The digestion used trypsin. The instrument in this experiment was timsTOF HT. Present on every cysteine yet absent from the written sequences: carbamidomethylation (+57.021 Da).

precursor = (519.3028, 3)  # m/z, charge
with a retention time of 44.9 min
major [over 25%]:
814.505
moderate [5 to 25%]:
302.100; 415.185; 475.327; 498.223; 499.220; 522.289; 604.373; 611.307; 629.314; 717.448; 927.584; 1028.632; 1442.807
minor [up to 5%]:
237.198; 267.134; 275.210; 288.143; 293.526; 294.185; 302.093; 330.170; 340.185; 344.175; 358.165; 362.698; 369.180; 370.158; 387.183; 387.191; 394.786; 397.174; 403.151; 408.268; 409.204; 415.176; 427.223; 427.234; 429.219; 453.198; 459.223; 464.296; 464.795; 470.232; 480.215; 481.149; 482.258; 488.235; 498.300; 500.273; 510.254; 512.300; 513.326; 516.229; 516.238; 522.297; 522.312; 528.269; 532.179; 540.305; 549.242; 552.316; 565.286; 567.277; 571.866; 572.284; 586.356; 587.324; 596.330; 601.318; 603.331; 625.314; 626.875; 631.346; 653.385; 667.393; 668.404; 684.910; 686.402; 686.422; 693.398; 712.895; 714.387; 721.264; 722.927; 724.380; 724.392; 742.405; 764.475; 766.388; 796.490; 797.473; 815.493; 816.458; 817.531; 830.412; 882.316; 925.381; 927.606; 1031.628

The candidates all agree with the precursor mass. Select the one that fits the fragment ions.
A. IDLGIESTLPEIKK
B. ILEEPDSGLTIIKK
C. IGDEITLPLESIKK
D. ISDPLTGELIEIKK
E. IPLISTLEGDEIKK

Choice C (IGDEITLPLESIKK).

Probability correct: 0.99
Fragment ions: y2 275.210, y4 475.327, y5 604.373, y6 717.448, y7 814.505, y8 927.584, y8++ 464.296, y9 1028.632, y12++ 693.398, y13 1442.807, b4 415.185, b5 528.269, b6 629.314, b7 742.405, y5-H2O 586.356, y7-H2O 796.490, y7-NH3 797.473, y11-H2O++ 626.875, y13-H2O++ 712.895, b4-H2O 397.174, b5-H2O 510.254, b6-H2O 611.307, b7-H2O 724.392, a4 387.191, a5 500.273, a6 601.318, internal GDE 302.100, internal PLE 340.185, internal PLES 427.223, internal PLESI 540.305, y8++ iso1 464.795